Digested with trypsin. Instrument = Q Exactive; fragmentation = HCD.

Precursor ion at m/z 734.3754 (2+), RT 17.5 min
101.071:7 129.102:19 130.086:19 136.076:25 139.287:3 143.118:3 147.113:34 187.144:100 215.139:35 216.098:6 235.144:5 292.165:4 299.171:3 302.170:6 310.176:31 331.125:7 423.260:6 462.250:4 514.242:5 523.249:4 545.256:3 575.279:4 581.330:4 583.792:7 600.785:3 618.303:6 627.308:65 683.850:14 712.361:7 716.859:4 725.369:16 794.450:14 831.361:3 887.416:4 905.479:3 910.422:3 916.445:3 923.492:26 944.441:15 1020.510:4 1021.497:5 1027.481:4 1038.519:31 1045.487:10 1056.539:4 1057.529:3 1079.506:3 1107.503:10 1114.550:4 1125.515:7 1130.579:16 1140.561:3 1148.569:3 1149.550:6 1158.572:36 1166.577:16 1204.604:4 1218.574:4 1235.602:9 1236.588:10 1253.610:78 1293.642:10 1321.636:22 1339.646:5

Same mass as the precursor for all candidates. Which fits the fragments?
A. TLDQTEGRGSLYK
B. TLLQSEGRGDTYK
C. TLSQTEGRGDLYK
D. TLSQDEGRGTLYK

Result: D, TLSQDEGRGTLYK. Matched b and y ions stand at 11 for A, 9 for B, 15 for C and 22 for D.

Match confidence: high
Fragment matches:
| m/z | ion |
|---|---|
| 101.071 | immonium Q |
| 129.102 | y(1)-18 |
| 130.086 | y(1)-17 |
| 136.076 | immonium Y |
| 147.113 | y(1) |
| 187.144 | a(2) |
| 215.139 | b(2) |
| 216.098 | internal SQ |
| 292.165 | y(2)-18 |
| 302.170 | b(3) |
| 310.176 | y(2) |
| 331.125 | internal SQD |
| 423.260 | y(3) |
| 462.250 | y(8)^2 |
| 514.242 | b(10)-18^2 |
| 523.249 | b(10)^2 |
| 545.256 | b(5) |
| 575.279 | y(10)-17^2 |
| 581.330 | y(5) |
| 583.792 | y(10)^2 |
| 618.303 | y(11)-18^2 |
| 627.308 | y(11)^2 |
| 683.850 | y(12)^2 |
| 725.369 | p-18^2 |
| 794.450 | y(7) |
| 887.416 | b(8) |
| 905.479 | y(8)-18 |
| 916.445 | a(9) |
| 923.492 | y(8) |
| 944.441 | b(9) |
| 1020.510 | y(9)-18 |
| 1021.497 | y(9)-17 |
| 1027.481 | b(10)-18 |
| 1038.519 | y(9) |
| 1045.487 | b(10) |
| 1130.579 | a(11) |
| 1140.561 | b(11)-18 |
| 1148.569 | y(10)-18 |
| 1149.550 | y(10)-17 |
| 1158.572 | b(11) |
| 1166.577 | y(10) |
| 1235.602 | y(11)-18 |
| 1236.588 | y(11)-17 |
| 1253.610 | y(11) |
| 1293.642 | a(12) |
| 1321.636 | b(12) |